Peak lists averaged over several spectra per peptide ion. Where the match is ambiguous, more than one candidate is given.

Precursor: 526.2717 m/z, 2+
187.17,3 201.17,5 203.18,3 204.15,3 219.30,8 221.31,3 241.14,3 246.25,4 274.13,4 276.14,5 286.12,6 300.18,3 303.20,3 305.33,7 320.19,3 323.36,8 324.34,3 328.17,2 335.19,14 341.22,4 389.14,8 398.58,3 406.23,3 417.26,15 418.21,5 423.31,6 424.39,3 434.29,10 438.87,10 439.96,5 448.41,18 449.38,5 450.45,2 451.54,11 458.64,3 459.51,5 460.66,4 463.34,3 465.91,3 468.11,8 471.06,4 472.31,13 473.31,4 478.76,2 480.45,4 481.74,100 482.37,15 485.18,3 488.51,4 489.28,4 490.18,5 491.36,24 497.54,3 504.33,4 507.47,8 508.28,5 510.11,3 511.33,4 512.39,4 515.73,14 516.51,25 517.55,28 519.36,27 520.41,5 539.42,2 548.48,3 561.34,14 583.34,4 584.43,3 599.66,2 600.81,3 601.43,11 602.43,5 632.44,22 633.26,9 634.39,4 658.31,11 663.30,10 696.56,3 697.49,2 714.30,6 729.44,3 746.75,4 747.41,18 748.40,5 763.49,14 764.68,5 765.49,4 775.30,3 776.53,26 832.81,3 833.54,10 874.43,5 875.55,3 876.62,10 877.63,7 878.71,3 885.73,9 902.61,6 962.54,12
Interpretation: (+304.21)-WGDLGEA
Confidence in the match: secure, 99%
Calculated mass: 1050.5289 Da
Share of listed intensity explained: 20%
Bonds covered: 6 of 6
From protein: Glucose-6-phosphate 1-dehydrogenase 1, chloroplastic (G6PD1, Q43727)
Residues: 570-576
Labelled peaks:
  201.17 y2-H2O
  219.30 y2
  276.14 y3
  389.14 y4
  463.34 a1
  491.36 b1
  504.33 y5
  517.55 precursor-H2O++
  548.48 b2
  561.34 y6
  663.30 b3
  776.53 b4
  833.54 b5
  962.54 b6

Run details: The sample was obtained from Arabidopsis thaliana. Peptides were fragmented with CID. Fragment tolerance: 0.5 m/z.